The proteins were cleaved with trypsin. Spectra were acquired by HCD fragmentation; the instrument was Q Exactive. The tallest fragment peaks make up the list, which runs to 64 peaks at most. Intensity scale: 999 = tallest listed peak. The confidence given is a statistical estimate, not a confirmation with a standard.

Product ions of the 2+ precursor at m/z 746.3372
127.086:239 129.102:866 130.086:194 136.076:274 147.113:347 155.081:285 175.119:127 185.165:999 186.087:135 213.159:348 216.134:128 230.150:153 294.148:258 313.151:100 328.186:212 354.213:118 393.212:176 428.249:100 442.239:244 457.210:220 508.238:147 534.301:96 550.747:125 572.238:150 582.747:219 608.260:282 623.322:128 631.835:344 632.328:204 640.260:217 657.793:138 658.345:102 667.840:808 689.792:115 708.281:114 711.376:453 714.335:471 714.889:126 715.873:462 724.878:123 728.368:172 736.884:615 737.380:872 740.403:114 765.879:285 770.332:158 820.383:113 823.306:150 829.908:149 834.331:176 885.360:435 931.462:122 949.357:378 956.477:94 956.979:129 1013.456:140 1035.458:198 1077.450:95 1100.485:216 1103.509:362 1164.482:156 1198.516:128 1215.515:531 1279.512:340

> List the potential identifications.
LVDSKN[+0.9840]FDDYM[+15.9949]K
Confidence in the match: 99%

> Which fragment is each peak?
147.11 -> y(1) | 294.15 -> y(2) | 457.21 -> y(3) | 572.24 -> y(4) | 834.33 -> y(6) | 949.36 -> y(7) | 1077.45 -> y(8) | 1164.48 -> y(9) | 582.75 -> y(9)^2 | 1279.51 -> y(10) | 640.26 -> y(10)^2 | 689.79 -> y(11)^2 | 213.16 -> b(2) | 328.19 -> b(3) | 658.35 -> b(6) | 1035.46 -> b(9) | 1198.52 -> b(10) | 129.10 -> y(1)-H2O | 130.09 -> y(1)-NH3 | 230.15 -> y(2)-CH4SO | 393.21 -> y(3)-CH4SO | 508.24 -> y(4)-CH4SO | 770.33 -> y(6)-CH4SO | 885.36 -> y(7)-CH4SO | 1013.46 -> y(8)-CH4SO | 1100.49 -> y(9)-CH4SO | 550.75 -> y(9)-CH4SO^2 | 1215.52 -> y(10)-CH4SO | 608.26 -> y(10)-CH4SO^2 | 657.79 -> y(11)-CH4SO^2 | 185.17 -> a(2) | 714.34 -> precursor-CH4SO^2 | 136.08 -> imm(Y)

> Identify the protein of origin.
Fatty acid-binding protein, heart (FABP3, P05413), residues 11 to 22.

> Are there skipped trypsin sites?
Missed cleavage count: 1; located after K5.